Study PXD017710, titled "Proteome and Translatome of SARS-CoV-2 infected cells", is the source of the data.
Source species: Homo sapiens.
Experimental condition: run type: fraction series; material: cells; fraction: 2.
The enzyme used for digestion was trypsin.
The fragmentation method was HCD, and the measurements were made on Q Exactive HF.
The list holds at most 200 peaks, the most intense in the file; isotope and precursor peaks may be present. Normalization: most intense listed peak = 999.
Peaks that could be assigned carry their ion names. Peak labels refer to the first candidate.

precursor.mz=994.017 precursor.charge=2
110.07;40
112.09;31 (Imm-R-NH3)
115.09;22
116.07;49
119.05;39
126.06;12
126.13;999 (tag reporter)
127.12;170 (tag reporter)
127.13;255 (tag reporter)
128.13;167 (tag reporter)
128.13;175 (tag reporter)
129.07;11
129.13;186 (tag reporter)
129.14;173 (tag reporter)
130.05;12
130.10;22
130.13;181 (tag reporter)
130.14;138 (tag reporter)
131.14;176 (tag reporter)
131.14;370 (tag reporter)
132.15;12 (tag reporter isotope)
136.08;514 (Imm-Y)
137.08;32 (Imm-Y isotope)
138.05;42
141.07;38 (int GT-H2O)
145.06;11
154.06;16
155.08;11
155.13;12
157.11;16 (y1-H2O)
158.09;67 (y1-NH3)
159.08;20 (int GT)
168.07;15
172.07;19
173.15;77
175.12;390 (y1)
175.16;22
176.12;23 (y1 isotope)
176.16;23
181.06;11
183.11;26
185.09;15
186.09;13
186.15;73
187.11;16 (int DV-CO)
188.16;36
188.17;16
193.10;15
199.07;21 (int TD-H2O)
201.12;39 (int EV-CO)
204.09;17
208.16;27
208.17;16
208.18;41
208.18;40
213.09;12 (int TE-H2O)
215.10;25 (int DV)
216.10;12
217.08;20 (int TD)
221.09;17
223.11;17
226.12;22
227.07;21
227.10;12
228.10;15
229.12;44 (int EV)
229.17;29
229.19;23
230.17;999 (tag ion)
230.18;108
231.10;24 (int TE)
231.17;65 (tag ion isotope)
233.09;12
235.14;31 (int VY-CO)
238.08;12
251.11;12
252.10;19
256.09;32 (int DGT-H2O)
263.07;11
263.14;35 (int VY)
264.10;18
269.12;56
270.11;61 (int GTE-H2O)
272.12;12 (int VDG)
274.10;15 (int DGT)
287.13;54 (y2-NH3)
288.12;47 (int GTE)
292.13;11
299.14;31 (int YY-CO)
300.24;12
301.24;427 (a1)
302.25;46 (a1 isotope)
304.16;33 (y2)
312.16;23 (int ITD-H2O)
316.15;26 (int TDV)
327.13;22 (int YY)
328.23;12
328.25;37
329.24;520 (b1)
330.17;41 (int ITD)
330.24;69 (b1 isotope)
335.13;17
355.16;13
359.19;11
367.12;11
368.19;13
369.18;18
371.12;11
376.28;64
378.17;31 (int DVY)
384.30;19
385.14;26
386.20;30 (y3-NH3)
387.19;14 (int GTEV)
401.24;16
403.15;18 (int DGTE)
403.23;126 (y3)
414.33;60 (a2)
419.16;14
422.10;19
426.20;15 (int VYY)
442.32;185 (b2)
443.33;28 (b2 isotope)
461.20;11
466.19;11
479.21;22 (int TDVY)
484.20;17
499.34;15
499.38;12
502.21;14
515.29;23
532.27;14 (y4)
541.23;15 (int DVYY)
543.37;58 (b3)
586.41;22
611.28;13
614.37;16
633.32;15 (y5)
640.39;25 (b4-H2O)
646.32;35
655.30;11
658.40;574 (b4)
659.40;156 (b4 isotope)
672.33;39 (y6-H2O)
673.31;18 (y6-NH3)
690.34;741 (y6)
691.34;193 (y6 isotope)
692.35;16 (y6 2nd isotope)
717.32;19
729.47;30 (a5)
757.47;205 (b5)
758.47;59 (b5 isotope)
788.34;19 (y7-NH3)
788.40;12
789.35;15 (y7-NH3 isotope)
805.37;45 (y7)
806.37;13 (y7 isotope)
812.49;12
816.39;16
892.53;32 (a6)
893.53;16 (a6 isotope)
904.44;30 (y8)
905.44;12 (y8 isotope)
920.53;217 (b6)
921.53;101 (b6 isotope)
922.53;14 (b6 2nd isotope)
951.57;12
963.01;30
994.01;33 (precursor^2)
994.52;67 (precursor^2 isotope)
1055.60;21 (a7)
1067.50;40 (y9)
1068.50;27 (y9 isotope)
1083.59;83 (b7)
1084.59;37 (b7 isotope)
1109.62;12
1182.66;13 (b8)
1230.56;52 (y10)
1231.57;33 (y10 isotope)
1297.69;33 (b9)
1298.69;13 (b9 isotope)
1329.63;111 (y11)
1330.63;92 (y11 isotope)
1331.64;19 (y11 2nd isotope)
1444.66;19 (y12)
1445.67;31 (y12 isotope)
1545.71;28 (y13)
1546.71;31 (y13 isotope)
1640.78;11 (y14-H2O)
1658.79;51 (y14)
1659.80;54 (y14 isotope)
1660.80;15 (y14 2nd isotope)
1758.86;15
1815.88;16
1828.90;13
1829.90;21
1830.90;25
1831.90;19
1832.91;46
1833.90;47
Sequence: [TMT6plex]-VITDVYYVDGTEVER [0.99]
Cleavages seen: 14 of 14 | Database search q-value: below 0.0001 | Organism: Homo sapiens | Observed mass: 1986.019 Da